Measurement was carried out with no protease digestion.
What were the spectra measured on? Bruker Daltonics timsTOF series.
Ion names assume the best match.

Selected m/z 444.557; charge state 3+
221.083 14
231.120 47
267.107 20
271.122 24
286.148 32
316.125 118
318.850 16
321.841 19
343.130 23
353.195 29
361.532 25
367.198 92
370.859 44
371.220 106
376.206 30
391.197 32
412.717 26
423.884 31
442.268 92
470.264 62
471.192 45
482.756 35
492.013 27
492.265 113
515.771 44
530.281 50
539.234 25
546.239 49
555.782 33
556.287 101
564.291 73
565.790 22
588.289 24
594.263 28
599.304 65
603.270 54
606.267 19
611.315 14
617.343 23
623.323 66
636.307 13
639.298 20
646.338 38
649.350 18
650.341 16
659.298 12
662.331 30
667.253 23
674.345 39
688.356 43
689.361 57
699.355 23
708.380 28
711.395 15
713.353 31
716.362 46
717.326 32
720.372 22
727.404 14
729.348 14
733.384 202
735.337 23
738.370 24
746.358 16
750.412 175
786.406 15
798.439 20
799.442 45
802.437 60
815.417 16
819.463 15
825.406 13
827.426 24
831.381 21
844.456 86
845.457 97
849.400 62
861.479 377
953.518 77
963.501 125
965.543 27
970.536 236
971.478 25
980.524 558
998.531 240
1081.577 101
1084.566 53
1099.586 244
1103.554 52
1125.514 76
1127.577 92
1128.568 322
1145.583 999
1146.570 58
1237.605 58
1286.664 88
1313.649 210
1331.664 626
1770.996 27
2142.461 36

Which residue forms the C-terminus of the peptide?
Tryptophan, i.e. W.

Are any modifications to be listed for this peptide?
Modifications to report: none.

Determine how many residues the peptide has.
The peptide is 9 residues long.

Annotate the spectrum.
{"y3": 471.19, "y4": 599.30, "y8++": 588.29, "b5": 733.38, "b5++": 367.20, "b6": 861.48, "b7": 998.53, "b8": 1127.58, "b8++": 564.29, "y2-H2O": 316.13, "b4-NH3": 530.28, "b5-NH3": 716.36, "b6-NH3": 844.46, "b7-H2O": 980.52, "b8-NH3++": 555.78, "a7": 970.54, "a8": 1099.59, "precursor": 1331.66}

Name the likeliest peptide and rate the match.
RSRFWKHEW (confidence 99%)

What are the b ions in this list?
b5, b6, b7 and b8.

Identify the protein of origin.
Ribonuclease T2 (RNASET2, O00584), residues 107 to 115.

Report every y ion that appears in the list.
y3, y4 and y8.